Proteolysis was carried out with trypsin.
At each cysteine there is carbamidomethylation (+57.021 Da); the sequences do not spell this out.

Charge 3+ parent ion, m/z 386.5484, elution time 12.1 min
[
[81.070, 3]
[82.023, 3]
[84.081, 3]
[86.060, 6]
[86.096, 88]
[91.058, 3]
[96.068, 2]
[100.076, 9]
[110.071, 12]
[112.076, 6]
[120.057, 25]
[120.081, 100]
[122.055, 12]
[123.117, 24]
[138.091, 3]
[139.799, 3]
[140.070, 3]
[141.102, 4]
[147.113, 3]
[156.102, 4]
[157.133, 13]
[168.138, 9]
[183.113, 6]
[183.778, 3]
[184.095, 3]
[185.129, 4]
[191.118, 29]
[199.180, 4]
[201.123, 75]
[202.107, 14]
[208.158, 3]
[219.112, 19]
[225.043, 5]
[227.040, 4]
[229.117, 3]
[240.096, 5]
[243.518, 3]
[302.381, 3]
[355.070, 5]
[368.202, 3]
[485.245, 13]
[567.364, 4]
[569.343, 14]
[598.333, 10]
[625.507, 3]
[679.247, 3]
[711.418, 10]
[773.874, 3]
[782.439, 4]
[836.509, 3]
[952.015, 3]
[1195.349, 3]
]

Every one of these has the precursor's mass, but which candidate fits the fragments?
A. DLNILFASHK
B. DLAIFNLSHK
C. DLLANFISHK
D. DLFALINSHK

D (DLFALINSHK).

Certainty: confident
Matched peaks:
imm. K-NH3	84.081
imm. L/I	86.096
imm. H	110.071
imm. F	120.081
y1	147.113
AL-CO internal	157.133
AL internal	185.129
FA-CO internal	191.118
a2	201.123
FA internal	219.112
b2	229.117
y4	485.245
y5	598.333
y6	711.418
y7	782.439